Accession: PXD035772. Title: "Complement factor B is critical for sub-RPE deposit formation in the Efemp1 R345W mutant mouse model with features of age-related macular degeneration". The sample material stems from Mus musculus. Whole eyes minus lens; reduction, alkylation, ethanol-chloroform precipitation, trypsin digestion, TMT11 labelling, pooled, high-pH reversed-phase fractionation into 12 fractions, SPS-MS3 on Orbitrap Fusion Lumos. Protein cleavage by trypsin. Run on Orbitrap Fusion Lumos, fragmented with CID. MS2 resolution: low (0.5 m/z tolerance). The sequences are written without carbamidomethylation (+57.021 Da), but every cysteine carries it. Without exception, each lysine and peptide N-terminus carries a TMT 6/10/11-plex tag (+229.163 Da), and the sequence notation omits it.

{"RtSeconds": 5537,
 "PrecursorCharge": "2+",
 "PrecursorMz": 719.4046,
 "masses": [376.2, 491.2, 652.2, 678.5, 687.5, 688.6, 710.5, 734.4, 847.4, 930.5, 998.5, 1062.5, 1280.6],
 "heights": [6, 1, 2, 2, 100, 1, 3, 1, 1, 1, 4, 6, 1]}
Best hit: TLM(+15.99)LNEDK
Confidence: probable
PTMs: oxidation on M3; Calculated mass: 1436.7951 Da; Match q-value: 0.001; From protein: Sarcalumenin (Srl, Q7TQ48); Protein positions: 40-47; Protein's organism: Mus musculus; Observed mass: 1436.795 Da
Labelled peaks:
| m/z | ion |
|---|---|
| 376.2 | y1 |
| 1062.5 | b7 |
| 710.5 | parent-18^2+ |
| 847.4 | y5 |
| 930.5 | b6-17 |
| 734.4 | y4 |
| 491.2 | y2 |